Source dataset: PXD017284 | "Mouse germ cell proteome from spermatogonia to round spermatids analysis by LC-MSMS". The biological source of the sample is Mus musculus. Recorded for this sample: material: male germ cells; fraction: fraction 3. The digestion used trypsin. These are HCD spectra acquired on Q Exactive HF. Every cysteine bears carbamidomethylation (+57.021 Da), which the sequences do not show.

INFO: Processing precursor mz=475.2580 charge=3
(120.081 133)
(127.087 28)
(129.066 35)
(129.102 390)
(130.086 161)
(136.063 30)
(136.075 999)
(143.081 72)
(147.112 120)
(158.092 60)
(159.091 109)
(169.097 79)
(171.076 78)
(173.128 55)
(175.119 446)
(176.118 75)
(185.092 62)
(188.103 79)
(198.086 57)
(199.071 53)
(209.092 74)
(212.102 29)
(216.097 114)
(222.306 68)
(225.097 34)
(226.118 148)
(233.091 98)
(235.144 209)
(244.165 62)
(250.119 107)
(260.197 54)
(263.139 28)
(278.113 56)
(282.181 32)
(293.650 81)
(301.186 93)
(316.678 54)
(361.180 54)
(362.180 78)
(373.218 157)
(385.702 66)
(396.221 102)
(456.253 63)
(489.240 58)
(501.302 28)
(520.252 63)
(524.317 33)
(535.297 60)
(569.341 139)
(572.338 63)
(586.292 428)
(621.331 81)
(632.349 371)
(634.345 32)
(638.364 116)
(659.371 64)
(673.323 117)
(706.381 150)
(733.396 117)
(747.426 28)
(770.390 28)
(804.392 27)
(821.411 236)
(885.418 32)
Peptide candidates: {"NKPALNISPQADR": "99%"}
PTMs: none; Molecular formula: C60H102N20O20; Bonds covered: 7 of 12; Source protein: Kinesin-like protein KIF27 (Kif27, Q7M6Z4); Position in protein: 343-355; Stretches of unproven order: N1-L5, A11-D12
Annotated peaks: 158.092 = y1-NH3; 175.119 = y1; 226.118 = b2-NH3; 282.181 = int(PAL); 293.650 = y5++; 361.180 = y3; 396.221 = int(PALN); 489.240 = y4; 524.317 = b5; 586.292 = y5; 621.331 = b6-NH3; 638.364 = b6; 673.323 = y6